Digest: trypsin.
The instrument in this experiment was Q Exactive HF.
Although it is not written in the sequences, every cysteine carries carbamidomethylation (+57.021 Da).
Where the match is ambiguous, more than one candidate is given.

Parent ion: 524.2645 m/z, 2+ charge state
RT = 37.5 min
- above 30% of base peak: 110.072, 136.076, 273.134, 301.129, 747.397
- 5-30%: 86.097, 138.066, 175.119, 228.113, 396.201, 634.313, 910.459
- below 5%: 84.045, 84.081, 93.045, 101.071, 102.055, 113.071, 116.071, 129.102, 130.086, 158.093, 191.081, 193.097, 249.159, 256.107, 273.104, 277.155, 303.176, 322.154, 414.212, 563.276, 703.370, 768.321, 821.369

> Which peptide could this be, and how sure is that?
HYLASTAER [secure]

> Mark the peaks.
imm. H (110.072); a2 (273.134); y7 (747.397); imm. Y (136.076); b2 (301.129); y1 (175.119); y8 (910.459); y6 (634.313); b3-H2O (396.201); imm. L/I (86.097); y1-NH3 (158.093); y5 (563.276); imm. E-H2O (84.045); b3 (414.212); internal YL-CO (249.159); internal YL (277.155); imm. E (102.055)

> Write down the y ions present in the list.
y1, y5, y6, y7 and y8.

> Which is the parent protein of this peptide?
PsbP C-terminal domain-containing protein (LOC100776365, I1JUI8), residues 240 to 248; it is shared, with other genes numbering 1.

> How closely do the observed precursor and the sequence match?
With a calculated m/z of 524.2645, the error comes to -0.1 ppm.